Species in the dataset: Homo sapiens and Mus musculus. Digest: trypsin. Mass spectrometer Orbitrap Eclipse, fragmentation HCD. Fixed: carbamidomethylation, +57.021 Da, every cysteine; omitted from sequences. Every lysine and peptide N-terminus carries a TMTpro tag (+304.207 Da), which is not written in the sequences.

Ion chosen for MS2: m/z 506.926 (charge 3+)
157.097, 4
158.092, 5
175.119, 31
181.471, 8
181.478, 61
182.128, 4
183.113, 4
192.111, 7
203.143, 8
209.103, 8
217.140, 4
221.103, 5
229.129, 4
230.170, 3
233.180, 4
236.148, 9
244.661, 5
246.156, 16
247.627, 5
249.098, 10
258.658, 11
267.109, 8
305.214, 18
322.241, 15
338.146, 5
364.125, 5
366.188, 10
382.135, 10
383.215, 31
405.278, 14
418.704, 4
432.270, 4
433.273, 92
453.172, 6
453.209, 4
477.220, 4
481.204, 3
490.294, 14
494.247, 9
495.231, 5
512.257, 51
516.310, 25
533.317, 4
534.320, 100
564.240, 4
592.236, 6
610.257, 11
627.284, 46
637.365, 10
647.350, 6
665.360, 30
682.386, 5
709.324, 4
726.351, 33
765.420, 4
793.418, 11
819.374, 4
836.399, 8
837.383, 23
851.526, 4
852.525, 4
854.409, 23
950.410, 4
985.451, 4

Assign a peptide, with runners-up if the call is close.
QTMQVDEHAR
Conf.: 0.99

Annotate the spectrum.
y1 175.119 | y2 246.156 | y3 383.215 | y3^2+ 192.111 | y4 512.257 | y5 627.284 | y6 726.351 | y7 854.409 | y8 985.451 | b1 433.273 | b2 534.320 | b3 665.360 | b4 793.418 | y1-NH3 158.092 | y2-NH3 229.129 | y3-NH3 366.188 | y4-H2O 494.247 | y4-NH3 495.231 | y4-H2O^2+ 247.627 | y5-NH3 610.257 | y6-NH3 709.324 | y7-H2O 836.399 | y7-NH3 837.383 | y7-H2O^2+ 418.704 | b2-H2O 516.310 | b3-H2O 647.350 | a1 405.278 | a3 637.365 | a4 765.420 | internal HA 209.103 | internal EH-H2O 249.098 | internal EH 267.109 | internal EHA 338.146 | internal DEH-H2O 364.125 | internal DEH 382.135 | internal DEHA 453.172 | internal VDEH 481.204 | intact tag 305.214